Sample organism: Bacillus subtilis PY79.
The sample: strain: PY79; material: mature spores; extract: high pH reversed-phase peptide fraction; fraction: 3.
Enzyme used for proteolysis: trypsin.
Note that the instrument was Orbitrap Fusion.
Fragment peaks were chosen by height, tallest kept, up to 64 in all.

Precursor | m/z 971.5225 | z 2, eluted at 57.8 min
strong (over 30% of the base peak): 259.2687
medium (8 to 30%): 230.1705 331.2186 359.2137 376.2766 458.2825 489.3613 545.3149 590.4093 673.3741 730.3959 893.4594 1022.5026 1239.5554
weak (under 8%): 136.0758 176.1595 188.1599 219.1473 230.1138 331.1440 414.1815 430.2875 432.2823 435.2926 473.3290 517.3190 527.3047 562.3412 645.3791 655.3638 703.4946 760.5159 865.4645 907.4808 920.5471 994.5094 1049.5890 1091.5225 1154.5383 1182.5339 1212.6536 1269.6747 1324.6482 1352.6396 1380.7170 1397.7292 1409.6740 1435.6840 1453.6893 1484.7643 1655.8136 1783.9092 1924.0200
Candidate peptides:
1. [TMT6plex]-EVSQGYEC[Carbamidomethyl]GITIK[TMT6plex] | very high
Monoisotopic mass: 1941.0283 Da | Explained intensity: 66% | Bond coverage: 12 of 12 | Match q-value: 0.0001 | Order taken from the database: none
Explained peaks: 359.2137 (b1), 230.1705 (whole tag), 376.2766 (y1), 590.4093 (y3), 458.2825 (b2), 730.3959 (b5), 331.2186 (a1), 893.4594 (b6), 545.3149 (b3), 1239.5554 (b9), 489.3613 (y2), 673.3741 (b4), 1022.5026 (b7), 430.2875 (a2), 920.5471 (y6), 865.4645 (a6), 760.5159 (y5), 1049.5890 (y7), 645.3791 (a4), 1182.5339 (b8), 1269.6747 (y9), 1324.6482 (a10), 1154.5383 (a8), 1352.6396 (b10), 655.3638 (b4-H2O), 703.4946 (y4), 1484.7643 (y11), 136.0758 (immonium Y), 1212.6536 (y8), 517.3190 (a3), 1435.6840 (b11-H2O), 1453.6893 (b11), 994.5094 (a7), 527.3047 (b3-H2O), 331.1440 (internal C[Carbamidomethyl]GI), 1397.7292 (y10), 1380.7170 (y10-NH3)